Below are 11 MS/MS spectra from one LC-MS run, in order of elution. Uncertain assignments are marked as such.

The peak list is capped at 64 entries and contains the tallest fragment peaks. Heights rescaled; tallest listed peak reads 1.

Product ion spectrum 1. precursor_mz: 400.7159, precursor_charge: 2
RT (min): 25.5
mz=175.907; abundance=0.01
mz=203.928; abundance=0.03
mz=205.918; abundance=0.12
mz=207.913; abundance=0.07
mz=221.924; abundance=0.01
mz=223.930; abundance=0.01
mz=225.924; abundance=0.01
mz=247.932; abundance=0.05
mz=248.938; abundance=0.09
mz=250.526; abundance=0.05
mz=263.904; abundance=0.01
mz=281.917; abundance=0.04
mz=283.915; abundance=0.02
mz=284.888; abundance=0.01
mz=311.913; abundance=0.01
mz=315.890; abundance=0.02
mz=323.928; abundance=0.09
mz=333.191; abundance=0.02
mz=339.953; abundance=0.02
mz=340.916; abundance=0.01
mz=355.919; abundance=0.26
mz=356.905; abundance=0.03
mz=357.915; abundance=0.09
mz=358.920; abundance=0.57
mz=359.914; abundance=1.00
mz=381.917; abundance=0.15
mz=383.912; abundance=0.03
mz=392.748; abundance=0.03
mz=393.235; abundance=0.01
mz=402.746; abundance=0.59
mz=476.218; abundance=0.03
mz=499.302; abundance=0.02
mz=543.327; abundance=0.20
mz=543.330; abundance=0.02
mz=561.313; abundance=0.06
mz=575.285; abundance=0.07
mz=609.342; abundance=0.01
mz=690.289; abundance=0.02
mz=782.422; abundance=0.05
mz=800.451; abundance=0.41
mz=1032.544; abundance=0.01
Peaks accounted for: y3 +GTR (333.191); y5 +PI (543.327)
Proposed peptide: QEPIGTR (probable, 90%)
PTMs: none; Elemental formula: C33H57N11O12; Calculated mass: 799.4188 Da; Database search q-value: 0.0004

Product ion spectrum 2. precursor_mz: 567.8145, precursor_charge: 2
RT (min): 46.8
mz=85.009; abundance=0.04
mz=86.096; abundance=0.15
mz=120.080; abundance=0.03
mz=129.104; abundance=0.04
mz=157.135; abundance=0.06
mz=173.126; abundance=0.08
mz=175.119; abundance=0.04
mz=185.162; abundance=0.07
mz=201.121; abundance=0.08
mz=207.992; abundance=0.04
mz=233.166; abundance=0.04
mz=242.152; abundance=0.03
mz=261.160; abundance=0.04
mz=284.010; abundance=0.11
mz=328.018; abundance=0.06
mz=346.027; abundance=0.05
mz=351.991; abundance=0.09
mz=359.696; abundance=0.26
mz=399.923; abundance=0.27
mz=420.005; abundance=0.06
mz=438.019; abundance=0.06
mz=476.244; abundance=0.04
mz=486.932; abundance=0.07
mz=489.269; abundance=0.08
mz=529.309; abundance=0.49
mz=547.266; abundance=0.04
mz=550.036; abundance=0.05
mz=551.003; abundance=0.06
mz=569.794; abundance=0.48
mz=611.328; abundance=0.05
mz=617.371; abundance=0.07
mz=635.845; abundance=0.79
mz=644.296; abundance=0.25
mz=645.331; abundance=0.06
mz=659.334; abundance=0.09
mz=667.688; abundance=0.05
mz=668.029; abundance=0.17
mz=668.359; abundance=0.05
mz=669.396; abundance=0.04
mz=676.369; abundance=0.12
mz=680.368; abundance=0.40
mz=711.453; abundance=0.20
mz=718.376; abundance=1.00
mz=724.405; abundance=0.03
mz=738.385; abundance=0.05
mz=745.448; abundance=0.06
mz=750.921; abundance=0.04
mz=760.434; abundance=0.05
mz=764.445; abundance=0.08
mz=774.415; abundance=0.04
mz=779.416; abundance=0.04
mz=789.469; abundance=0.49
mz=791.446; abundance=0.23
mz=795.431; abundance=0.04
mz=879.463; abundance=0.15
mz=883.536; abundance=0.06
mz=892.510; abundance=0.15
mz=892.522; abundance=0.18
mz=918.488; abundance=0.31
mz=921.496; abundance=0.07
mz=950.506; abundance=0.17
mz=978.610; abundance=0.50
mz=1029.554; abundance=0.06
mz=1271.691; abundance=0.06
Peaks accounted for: y1 +R (175.119); y6 (617.371); y7 +F (764.445); y8 +D (879.463); y9 +A (950.506); b8 (774.415); a2 (157.135); Imm-L/I (86.096); Imm-F (120.080)
Proposed peptide: ALADFKAGSVR (probable, 90%)
PTMs: none; Elemental formula: C50H83N15O15; Calculated mass: 1133.6193 Da; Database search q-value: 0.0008

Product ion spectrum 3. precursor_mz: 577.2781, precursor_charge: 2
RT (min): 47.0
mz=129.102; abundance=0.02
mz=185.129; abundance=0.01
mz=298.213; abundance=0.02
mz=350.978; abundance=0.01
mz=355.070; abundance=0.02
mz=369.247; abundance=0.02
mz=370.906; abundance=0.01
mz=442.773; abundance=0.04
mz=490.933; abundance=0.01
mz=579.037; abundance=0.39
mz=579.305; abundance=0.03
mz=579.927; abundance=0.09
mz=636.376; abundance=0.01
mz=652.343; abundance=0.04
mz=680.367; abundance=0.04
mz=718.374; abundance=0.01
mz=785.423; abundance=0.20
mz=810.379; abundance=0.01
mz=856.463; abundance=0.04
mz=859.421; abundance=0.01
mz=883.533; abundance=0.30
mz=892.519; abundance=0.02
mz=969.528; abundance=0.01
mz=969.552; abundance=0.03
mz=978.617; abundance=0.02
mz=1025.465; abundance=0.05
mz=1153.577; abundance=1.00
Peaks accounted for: y6 (652.343); y9 +DEE (1025.465); y1-H2O (129.102)
Proposed peptide: KDEEPGFFGK (uncertain, 60%)
Apparently also in the isolation window: AILAPQQGVTR [z=2] - b2 (185.129); b3 (298.213); b4 (369.247); y7 (785.423); y8 (856.463); y9 (969.552)

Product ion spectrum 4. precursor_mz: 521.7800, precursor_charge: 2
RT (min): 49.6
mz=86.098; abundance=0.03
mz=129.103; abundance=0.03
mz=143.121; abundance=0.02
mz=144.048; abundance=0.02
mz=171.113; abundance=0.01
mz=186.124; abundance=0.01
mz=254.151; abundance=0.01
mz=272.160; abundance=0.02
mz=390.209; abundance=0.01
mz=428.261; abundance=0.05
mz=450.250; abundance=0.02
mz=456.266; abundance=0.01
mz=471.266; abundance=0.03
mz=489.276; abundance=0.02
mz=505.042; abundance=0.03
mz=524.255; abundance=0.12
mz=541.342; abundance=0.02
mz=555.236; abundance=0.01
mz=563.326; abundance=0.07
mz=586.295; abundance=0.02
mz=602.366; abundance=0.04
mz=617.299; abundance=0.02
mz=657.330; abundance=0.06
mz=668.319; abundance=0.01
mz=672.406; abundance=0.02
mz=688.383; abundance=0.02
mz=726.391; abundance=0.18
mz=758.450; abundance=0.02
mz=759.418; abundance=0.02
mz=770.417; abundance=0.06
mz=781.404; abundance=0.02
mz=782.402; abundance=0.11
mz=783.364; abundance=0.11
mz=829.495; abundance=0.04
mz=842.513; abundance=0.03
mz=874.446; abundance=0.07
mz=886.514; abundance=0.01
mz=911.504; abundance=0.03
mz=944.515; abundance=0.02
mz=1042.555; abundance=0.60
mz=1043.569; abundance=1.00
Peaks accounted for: y4 (450.250); y5 +I (563.326); y6 +Y (726.391); y8 +GK (911.504); y8++ (456.266); Imm-L/I (86.098)
Proposed peptide: MGKYIFGAR (probable, 90%)
PTMs: none; Elemental formula: C48H75N13O11S; Calculated mass: 1041.5430 Da; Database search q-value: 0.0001

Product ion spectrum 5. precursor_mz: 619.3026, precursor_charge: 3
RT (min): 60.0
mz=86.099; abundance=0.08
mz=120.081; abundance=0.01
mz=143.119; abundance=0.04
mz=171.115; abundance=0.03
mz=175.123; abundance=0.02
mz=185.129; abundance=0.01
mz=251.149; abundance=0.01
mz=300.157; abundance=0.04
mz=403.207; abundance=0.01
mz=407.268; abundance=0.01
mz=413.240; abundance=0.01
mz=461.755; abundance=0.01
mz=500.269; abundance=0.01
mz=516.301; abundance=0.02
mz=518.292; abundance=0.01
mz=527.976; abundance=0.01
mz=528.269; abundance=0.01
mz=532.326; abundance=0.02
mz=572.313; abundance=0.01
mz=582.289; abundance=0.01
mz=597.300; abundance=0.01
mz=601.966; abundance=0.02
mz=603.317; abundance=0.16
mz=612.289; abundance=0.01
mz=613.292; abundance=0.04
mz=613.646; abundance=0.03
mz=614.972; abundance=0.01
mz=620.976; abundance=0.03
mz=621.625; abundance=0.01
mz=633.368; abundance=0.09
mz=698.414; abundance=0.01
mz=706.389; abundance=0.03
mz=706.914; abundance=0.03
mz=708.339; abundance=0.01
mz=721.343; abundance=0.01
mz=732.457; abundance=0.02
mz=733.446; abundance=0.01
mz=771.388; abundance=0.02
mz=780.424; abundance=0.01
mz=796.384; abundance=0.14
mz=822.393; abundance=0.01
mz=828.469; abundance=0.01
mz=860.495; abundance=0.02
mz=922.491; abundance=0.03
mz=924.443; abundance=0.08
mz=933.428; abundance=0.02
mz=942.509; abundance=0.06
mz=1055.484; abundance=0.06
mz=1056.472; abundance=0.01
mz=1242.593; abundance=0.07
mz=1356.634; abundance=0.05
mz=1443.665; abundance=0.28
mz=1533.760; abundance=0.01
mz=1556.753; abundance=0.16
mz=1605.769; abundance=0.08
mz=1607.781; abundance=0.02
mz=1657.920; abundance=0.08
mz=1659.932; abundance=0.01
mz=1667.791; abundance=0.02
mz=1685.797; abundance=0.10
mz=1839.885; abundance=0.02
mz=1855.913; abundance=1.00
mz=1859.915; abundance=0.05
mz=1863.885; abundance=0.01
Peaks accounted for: y3 +PMR (403.207); y10 (1242.593); y11 +N (1356.634); y12 +S (1443.665); y13 +L (1556.753); y14 +E (1685.797); b2 +GL (171.115); b3 +E (300.157); b4 +L (413.240); b5 +S (500.269); y14-H2O (1667.791); a2 (143.119); parent (1855.913); Imm-L/I (86.099)
Proposed peptide: GLELSNPDDENIRPMR (probable, 90%)
PTMs: none; Elemental formula: C76H126N24O28S; Calculated mass: 1854.8894 Da; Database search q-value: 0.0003

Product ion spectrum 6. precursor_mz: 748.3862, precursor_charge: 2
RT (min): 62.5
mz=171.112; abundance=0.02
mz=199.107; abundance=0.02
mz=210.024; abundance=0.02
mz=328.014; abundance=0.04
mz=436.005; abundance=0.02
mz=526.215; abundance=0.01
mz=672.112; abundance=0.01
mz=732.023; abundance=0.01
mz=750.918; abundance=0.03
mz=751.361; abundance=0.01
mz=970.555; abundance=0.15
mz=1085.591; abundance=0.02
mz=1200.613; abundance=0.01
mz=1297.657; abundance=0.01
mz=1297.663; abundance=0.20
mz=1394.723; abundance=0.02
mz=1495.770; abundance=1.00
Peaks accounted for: y9 (970.555); y10 +D (1085.591); y11 +D (1200.613); y12 +P (1297.663); y13 +P (1394.723); b2 +TP (199.107); b5 +PDD (526.215); a2 (171.112); parent (1495.770)
Proposed peptide: TPPDDPSVVQAIEK (probable, 90%)
PTMs: none; Elemental formula: C65H106N16O24; Calculated mass: 1494.7566 Da; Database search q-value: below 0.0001

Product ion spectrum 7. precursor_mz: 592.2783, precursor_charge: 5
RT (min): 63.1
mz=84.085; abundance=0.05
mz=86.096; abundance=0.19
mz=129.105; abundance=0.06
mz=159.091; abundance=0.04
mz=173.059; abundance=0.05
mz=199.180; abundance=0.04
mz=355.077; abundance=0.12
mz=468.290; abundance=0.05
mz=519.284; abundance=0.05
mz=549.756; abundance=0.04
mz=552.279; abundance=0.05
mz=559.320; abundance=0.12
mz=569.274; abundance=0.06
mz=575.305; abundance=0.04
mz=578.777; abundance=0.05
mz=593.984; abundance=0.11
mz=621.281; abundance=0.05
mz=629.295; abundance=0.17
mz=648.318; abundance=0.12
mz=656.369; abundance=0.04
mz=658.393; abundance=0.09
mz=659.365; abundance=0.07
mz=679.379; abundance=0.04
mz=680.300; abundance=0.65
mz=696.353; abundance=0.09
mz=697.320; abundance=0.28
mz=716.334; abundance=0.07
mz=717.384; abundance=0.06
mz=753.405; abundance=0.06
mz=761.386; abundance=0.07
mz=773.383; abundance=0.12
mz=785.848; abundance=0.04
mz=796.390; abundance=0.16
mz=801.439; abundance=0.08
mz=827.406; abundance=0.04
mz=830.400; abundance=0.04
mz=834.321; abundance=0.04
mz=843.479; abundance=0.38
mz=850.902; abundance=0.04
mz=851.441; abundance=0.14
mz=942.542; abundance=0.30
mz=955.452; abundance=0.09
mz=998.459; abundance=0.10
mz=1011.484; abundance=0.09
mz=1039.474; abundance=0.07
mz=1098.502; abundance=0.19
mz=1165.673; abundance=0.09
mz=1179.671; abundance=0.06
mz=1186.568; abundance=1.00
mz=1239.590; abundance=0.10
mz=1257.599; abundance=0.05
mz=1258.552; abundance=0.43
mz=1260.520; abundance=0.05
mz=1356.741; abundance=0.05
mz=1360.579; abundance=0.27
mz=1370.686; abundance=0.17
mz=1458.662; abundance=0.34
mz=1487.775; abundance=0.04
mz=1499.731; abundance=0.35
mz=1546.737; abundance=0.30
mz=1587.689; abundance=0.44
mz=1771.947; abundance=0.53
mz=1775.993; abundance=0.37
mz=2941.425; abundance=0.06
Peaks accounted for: y4 (552.279); y7 +GNK (851.441); y8 +C[+57.0215] (1011.484); y9 +S (1098.502); y9++ (549.756); y10 +C[+57.0215] (1258.552); y11++ +T (680.300); y12 +V (1458.662); y13 +E (1587.689); y14++ +I (850.902); b6 (696.353); b10++ (578.777); b11 +T (1257.599); b11++ (629.295); b12 +I (1370.686); b13 +E (1499.731); y13-NH3++ (785.848); b11-H2O (1239.590); Imm-L/I (86.096)
Proposed peptide: MKADIHPAYETIEVTC[+57.0215]SC[+57.0215]GNKFETR (probable, 90%)
PTMs: carbamidomethylation on C16 and carbamidomethylation on C18; Elemental formula: C125H197N35O42S3; Calculated mass: 2956.3517 Da; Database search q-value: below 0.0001

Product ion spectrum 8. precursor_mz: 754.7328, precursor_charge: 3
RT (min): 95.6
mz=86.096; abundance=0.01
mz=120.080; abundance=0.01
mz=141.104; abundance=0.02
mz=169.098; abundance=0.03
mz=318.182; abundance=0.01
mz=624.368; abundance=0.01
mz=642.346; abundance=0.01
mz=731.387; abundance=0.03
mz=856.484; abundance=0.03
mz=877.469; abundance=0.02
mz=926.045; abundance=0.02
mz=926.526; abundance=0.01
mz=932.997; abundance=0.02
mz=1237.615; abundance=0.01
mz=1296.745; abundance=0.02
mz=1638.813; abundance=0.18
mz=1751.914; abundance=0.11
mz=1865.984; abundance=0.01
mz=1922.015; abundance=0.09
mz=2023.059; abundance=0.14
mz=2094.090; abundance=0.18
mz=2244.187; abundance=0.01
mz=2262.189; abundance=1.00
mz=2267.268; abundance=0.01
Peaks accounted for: y15 (1638.813); y16 +L (1751.914); y17++ +L (932.997); y18 +G (1922.015); y19 +T (2023.059); y20 +A (2094.090); b2 +AP (169.098); b7 (624.368); y11-NH3 (1237.615); b16-NH3++ (731.387); a2 (141.104); parent (2262.189); Imm-L/I (86.096); Imm-F (120.080)
Proposed peptide: APATGLLGNNVGAGRELFAFMR (probable, 90%)
PTMs: none; Elemental formula: C100H160N30O28S; Calculated mass: 2261.1739 Da; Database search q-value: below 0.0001

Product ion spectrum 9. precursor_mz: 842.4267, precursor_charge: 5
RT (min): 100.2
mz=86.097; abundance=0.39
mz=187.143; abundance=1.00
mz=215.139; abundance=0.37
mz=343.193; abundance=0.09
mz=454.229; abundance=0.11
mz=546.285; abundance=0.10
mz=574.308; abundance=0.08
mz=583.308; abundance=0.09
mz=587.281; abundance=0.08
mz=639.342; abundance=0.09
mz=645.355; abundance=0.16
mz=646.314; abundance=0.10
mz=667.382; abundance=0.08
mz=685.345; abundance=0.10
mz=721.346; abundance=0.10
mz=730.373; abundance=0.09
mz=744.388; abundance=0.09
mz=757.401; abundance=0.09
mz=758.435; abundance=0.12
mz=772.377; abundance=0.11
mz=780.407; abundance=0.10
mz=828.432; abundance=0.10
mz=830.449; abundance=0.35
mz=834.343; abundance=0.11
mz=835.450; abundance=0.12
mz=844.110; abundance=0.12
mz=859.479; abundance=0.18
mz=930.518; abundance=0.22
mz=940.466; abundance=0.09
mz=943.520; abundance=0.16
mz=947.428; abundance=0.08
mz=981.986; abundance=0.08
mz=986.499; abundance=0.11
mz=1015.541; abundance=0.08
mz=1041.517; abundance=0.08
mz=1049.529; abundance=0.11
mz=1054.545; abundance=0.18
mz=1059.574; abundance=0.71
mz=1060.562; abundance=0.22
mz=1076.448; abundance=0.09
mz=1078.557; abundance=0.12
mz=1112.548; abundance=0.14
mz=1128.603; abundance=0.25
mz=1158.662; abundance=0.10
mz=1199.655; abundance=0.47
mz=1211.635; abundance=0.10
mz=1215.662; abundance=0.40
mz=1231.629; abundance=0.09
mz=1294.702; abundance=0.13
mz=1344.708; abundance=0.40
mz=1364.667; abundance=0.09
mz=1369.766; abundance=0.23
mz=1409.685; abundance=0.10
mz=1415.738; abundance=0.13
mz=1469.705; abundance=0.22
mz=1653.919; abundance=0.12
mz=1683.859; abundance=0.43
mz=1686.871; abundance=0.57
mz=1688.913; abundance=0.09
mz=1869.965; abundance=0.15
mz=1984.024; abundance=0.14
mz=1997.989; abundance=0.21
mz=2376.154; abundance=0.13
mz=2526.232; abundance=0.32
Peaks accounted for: y7 (830.449); y8 +L (943.520); y10 +NA (1128.603); y11 +A (1199.655); y13 +GI (1369.766); y16 +GNL (1653.919); y18 +SE (1869.965); y19 +N (1984.024); b2 +TI (215.139); b4 +AG (343.193); y12-H2O (1294.702); b5-H2O (454.229); a2 (187.143); Imm-L/I (86.097)
Proposed peptide: TIAGEIGSSTMPHKVNPIDFENSEGNLGIANALFQHLASK (probable, 90%)
PTMs: none; Elemental formula: C184H291N51O60S; Calculated mass: 4207.1008 Da; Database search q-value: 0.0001

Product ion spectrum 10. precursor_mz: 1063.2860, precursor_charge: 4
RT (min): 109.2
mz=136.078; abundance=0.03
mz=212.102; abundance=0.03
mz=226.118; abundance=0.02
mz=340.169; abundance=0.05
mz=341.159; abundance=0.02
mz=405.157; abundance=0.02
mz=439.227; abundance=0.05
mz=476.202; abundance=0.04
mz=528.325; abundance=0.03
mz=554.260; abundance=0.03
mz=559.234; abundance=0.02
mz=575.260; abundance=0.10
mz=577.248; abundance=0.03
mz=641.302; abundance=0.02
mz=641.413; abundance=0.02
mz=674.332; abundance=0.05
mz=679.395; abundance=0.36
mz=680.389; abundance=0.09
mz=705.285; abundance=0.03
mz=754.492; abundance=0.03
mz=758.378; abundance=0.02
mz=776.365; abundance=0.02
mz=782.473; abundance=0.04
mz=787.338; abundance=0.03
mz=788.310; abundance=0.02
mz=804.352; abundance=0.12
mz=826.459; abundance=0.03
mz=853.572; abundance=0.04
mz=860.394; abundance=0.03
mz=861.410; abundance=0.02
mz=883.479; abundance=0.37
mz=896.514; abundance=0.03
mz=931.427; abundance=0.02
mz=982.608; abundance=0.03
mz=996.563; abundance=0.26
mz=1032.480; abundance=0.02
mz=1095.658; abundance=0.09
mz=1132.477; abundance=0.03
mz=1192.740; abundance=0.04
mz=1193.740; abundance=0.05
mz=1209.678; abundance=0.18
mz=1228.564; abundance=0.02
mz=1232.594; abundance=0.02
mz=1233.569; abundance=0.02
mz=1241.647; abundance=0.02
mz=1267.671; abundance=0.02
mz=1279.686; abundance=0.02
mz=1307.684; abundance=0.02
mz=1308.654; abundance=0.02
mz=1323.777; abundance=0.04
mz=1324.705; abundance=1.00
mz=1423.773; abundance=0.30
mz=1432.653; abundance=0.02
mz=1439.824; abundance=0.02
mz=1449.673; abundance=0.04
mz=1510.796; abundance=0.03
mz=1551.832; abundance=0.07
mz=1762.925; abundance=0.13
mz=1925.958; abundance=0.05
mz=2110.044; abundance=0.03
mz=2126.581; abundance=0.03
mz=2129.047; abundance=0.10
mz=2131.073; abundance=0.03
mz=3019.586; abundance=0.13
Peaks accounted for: y5 (528.325); y6 +L (641.413); y7 +L (754.492); y8 +V (853.572); y9 +E (982.608); y11 +PL (1192.740); y12 +M (1323.777); b3 +C[+57.0215]PF (405.157); b4 +A (476.202); b5 +V (575.260); b6 +V (674.332); b8 +GE (860.394); b9 +A (931.427); b10 +T (1032.480); y11 13C (1193.740)
Proposed peptide: C[+57.0215]PFAVVGEATAEPQLTVTDSHFGNSPVDMPLEVLLGKAPR (probable, 90%)
PTMs: carbamidomethylation on C1; Elemental formula: C188H297N49O59S2; Calculated mass: 4249.1188 Da; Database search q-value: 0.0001

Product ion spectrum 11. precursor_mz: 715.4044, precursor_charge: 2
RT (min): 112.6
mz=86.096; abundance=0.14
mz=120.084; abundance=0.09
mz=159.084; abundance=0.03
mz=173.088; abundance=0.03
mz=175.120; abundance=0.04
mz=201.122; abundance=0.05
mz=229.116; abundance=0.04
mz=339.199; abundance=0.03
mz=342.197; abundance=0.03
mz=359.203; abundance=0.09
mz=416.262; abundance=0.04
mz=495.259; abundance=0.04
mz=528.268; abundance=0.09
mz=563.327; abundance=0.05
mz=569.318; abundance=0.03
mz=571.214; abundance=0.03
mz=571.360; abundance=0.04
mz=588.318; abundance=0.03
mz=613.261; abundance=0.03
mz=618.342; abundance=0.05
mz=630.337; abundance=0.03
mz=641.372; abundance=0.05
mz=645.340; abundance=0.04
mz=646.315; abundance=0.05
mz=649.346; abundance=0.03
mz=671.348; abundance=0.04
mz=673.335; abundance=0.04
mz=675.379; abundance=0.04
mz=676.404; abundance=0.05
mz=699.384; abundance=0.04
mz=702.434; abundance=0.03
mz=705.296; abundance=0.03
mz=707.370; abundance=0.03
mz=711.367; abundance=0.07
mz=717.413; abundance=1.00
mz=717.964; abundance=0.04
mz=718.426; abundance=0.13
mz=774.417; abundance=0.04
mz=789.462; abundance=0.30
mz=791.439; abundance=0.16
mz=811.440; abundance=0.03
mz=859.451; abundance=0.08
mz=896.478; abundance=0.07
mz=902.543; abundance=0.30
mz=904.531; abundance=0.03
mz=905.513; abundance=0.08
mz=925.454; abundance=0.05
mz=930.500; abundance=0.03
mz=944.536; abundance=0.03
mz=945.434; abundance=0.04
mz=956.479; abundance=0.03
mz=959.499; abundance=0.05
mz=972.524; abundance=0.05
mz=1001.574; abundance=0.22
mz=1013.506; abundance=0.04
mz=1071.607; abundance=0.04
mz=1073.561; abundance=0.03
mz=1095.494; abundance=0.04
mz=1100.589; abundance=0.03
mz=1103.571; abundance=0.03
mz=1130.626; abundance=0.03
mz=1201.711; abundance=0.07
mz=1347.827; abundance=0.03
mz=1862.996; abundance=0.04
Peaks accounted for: y1 +R (175.120); y3 +SP (359.203); y5 +LV (571.360); y6 +F (718.426); y7 +A (789.462); y8 +I (902.543); y11 +ADL (1201.711); b2 +EV (229.116); b5 +ADL (528.268); b8 +IAF (859.451); b9 +L (972.524); b10 +V (1071.607); a2 (201.122); Imm-L/I (86.096); Imm-F (120.084)
Proposed peptide: EVADLIAFLVSPR (secure, 98%)
PTMs: none; Elemental formula: C66H108N16O19; Calculated mass: 1428.7977 Da; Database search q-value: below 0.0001

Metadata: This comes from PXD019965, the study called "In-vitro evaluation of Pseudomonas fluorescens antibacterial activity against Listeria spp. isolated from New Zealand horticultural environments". Material from Pseudomonas fluorescens was analysed. Experimental condition: material: cells; medium: BHI broth; time: 24 h growth; extract: whole-cell lysate, tryptic digest. Protein digestion was performed with trypsin. Data were collected on TripleTOF 6600.